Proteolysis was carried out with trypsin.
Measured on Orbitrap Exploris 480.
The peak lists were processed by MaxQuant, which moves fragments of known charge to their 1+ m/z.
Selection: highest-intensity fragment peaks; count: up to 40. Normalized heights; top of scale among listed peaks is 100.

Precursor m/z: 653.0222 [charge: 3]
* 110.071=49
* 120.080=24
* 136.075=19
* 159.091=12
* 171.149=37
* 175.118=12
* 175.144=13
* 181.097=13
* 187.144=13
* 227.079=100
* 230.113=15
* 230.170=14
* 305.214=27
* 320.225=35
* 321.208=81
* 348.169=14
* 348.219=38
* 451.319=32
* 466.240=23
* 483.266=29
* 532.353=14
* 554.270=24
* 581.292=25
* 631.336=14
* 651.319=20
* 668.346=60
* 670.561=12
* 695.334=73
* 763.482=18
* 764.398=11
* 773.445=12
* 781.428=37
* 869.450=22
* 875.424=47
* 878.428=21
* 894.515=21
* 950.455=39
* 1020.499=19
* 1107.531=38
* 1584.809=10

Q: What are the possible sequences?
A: (tmtpro)-EM(ox)NPTGLLLNAPRPN
Conf.: very strong
Alternatives: none

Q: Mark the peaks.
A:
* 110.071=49 [none]
* 120.080=24 [none]
* 136.075=19 [none]
* 159.091=12 [none]
* 171.149=37 [none]
* 175.118=12 [none]
* 175.144=13 [none]
* 181.097=13 [none]
* 187.144=13 [none]
* 227.079=100 [none]
* 230.113=15 [y2]
* 230.170=14 [none]
* 305.214=27 [whole tag]
* 320.225=35 [none]
* 321.208=81 [none]
* 348.169=14 [none]
* 348.219=38 [none]
* 451.319=32 [none]
* 466.240=23 [y4-NH3]
* 483.266=29 [y4]
* 532.353=14 [none]
* 554.270=24 [none]
* 581.292=25 [b2]
* 631.336=14 [b3-CH4SO]
* 651.319=20 [y6-NH3]
* 668.346=60 [y6]
* 670.561=12 [none]
* 695.334=73 [b3]
* 763.482=18 [none]
* 764.398=11 [y7-NH3]
* 773.445=12 [none]
* 781.428=37 [y7]
* 869.450=22 [none]
* 875.424=47 [b5-H2O]
* 878.428=21 [none]
* 894.515=21 [y8]
* 950.455=39 [b6]
* 1020.499=19 [none]
* 1107.531=38 [none]
* 1584.809=10 [none]